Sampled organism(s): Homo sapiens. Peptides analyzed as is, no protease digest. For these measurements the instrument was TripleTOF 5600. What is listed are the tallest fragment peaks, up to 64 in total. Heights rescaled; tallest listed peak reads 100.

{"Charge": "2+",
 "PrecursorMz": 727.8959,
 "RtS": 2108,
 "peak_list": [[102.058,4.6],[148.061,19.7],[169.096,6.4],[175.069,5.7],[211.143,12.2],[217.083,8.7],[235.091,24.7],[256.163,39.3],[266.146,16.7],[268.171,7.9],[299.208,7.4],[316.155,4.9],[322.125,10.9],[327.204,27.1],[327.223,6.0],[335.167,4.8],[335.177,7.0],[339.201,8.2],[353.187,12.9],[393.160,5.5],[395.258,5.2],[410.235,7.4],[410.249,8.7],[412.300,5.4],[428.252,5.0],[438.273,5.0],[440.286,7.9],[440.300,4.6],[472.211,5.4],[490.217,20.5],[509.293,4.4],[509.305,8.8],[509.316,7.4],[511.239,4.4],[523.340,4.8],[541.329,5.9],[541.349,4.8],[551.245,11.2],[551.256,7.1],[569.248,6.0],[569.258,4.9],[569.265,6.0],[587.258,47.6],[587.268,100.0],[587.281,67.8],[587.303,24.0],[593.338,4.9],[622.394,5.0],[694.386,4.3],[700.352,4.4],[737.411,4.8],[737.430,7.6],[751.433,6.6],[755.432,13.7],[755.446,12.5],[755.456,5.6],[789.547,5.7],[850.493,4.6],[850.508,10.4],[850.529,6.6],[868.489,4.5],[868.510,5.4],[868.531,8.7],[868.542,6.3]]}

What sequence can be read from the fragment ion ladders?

Precursor neutral mass is 1453.777 Da (m/z 727.8959, charge state 2+).

y series | from C-terminus | start H2O + H+ (19.018):
y1 148.061: +129.043 = E
y2 235.091: +87.030 = S
y3 322.125: +87.034 = S
y4 393.160: +71.035 = A
y5 490.217: +97.057 = P
y6 587.268: +97.051 = P
y7 700.352: +113.084 = L/I
The last y ion falls 754.43 short of MH+, which corresponds to an open gap

b ladder (N-terminus first), start = proton (1.007):
b? 256.163: +255.156 = possibly R + V (order not shown)
b? 327.204: +71.041 = A
b? 440.286: +113.082 = L/I
b? 541.329: +101.043 = T
b? 755.432: +214.103 = possibly D + V (order not shown)
b? 868.510: +113.078 = L/I

That gives {255.156}ALT{214.103}LPPASSE; these steps do not settle the rest. Leu and Ile weigh the same, so both are written L.

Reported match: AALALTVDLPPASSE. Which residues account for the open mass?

Gap 255.156 -> AAL (255.158)
Gap 214.103 -> VD (214.095)
Peptide mass: 1453.766 Da (calculated).

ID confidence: 0.99
Fragment assignments:
148.061 → y1 +E
235.091 → y2 +S
322.125 → y3 +S
393.160 → y4 +A
490.217 → y5 +P
587.268 → y6 +P
700.352 → y7 +L
256.163 → b3 +AAL
327.204 → b4 +A
440.286 → b5 +L
541.329 → b6 +T
755.432 → b8 +VD
868.510 → b9 +L
217.083 → y2-H2O
472.211 → y5-H2O
569.258 → y6-H2O
622.394 → b7-H2O
737.411 → b8-H2O
850.508 → b9-H2O
299.208 → a4
169.096 → int PA
175.069 → int SS
211.143 → int LP
266.146 → int PPA
316.155 → int TVD
353.187 → int PPAS
102.058 → Imm-E